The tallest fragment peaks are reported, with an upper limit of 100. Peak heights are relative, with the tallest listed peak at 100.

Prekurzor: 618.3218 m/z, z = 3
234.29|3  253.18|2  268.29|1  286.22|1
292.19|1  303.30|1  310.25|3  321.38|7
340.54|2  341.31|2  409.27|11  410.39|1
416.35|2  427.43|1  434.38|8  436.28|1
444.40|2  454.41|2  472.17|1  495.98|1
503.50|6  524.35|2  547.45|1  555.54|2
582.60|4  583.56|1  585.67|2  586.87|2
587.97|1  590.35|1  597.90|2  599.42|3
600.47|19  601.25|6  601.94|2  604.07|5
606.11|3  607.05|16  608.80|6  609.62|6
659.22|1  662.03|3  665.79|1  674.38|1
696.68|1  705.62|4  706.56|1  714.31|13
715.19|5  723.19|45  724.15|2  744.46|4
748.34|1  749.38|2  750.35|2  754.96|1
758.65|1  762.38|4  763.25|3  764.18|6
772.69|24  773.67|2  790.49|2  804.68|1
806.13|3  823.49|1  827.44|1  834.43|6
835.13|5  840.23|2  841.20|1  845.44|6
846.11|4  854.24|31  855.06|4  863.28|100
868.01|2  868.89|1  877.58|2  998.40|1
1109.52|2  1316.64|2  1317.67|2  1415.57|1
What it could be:
  KGGSNSGGVTTNRLDVYK - very high
Mods: none; Error: -0.2 ppm; Bonds covered: 13 of 17; Neutral mass: 1851.944 Da; Order not shown by the fragments: G7-V9, N12-R13, L14-D15
Annotated peaks:
- 863.28: y17++
- 723.19: b15++
- 854.24: b17++
- 772.69: b16++
- 714.31: b15-NH3++ or b15-H2O++
- 409.27: y3+
- 608.80: b13++
- 845.44: b10+
- 834.43: y16++
- 762.38: y14++
- 705.62: y13++
- 744.46: b9+
- 310.25: y2+
- 806.13: y15++
- 662.03: y12++
- 555.54: y9++
- 454.41: y7++
- 410.39: y3+ iso1

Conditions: Organisms in this study: Bathymodiolus thermophilus and Bathymodiolus azoricus. Conditions of this sample: material: gill tissue. The sample was digested using trypsin. Fragments were measured at unit resolution, so match them within 0.5 m/z.